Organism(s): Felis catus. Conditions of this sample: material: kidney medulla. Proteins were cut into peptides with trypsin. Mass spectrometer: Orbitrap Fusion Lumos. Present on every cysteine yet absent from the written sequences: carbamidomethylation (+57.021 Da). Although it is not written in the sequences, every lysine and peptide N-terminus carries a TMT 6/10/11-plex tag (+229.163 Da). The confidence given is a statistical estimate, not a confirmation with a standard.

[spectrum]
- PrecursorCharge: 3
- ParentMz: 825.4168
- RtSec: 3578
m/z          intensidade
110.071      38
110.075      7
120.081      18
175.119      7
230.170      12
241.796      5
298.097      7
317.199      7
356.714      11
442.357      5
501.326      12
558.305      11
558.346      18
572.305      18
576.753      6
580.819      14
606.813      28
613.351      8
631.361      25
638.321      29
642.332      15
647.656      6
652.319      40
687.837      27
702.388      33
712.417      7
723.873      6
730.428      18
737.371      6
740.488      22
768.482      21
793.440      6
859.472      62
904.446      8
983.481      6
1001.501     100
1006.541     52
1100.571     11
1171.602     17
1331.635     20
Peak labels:
Imm-H 110.071
Imm-F 120.081
y1 175.119
intact tag 230.170
int(HC) 298.097
b1 317.199
b9^2+ 572.305
b5-H2O 613.351
b5 631.361
b10^2+ 652.319
b11^2+ 687.837
y6 702.388
b6-H2O 712.417
b6 730.428
b12^2+ 737.371
b7 859.472
y8 904.446
y9-H2O 983.481
y9 1001.501
b8 1006.541
y10 1100.571
y11 1171.602
y12 1331.635
Ranking:
1. SVGASVEFHCAVPSDQGTQLR (99%)
Calculated mass: 2473.2223 Da
Matched intensity: 71%
Bond coverage: 12 of 20
Protein match: Heparan sulfate proteoglycan 2 (HSPG2, A0ABI8AJX6)
Residues: 3439-3459
Species: Felis catus
Neutral mass: 2473.229 Da
Residues whose order the peaks leave open: V2-S5, S14-D15, Q16-L20